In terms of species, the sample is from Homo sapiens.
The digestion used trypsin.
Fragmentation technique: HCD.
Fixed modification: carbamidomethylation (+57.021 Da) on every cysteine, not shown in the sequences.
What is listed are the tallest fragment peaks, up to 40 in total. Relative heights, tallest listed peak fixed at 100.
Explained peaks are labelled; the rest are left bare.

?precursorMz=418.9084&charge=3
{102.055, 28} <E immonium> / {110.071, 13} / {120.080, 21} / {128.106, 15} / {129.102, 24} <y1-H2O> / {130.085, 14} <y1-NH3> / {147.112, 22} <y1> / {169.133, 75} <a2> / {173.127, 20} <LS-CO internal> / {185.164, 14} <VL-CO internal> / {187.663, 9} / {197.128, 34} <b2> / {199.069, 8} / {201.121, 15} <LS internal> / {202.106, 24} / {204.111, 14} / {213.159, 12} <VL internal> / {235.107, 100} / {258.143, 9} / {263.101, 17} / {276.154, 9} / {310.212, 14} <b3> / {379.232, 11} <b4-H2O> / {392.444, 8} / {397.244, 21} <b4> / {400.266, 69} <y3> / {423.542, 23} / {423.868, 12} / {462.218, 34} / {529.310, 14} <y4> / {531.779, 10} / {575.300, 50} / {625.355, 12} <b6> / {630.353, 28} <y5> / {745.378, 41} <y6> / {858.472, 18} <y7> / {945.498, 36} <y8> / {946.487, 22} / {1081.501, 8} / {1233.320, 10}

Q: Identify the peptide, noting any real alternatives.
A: PVLSIDTEPRK
Match confidence: 99%
Close rivals: none found

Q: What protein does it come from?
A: Chromosome alignment-maintaining phosphoprotein 1 (CHAMP1, Q96JM3), residues 517 to 527.

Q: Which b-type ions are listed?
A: b2, b3, b4 and b6.

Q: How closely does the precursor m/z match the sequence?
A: Calculation gives m/z 418.9066, hence an error of +4.3 ppm.

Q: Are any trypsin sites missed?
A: Count: 1. Location: after R10.